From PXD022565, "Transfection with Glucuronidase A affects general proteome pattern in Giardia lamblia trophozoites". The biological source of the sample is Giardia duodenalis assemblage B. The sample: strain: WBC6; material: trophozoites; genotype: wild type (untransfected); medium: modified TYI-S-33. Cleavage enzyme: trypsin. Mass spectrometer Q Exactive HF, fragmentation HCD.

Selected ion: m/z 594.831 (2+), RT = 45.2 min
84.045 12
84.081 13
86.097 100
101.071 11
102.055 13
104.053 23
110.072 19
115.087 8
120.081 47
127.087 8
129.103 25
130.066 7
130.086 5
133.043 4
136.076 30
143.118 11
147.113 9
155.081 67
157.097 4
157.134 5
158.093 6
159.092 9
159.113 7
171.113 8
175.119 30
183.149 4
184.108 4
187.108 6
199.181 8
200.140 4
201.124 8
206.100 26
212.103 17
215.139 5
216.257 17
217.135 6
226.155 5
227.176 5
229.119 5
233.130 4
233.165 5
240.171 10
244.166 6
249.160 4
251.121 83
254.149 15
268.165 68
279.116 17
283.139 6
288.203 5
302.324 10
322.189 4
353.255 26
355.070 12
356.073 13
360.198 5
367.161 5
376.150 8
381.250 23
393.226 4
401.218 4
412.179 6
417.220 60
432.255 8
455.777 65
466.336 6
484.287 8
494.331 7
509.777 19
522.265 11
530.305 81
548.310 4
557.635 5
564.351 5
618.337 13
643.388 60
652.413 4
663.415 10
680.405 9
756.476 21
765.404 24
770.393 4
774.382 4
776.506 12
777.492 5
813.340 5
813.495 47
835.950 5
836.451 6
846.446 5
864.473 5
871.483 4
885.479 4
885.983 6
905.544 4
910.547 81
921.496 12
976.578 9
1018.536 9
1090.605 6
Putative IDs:
  MFPGLILGNAR (0.99)
PTMs: none
Chemical formula: C54H89N15O13S
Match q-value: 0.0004
Stretches of unproven order: M1-F2, N9-A10
Identified fragments:
175.119: y1+
360.198: y3+
417.220: y4+
530.305: y5+
643.388: y6+
756.476: y7+
813.495: y8+
910.547: y9+
455.777: y9++
279.116: b2+
158.093: y1-NH3+
251.121: a2+
127.087: internal PG-CO
143.118: internal GL-CO
155.081: internal PG
171.113: internal GL
199.181: internal LI-CO
227.176: internal LI
268.165: internal PGL
381.250: internal PGLI
494.331: internal PGLIL
86.097: Imm-L/I
104.053: Imm-M
120.081: Imm-F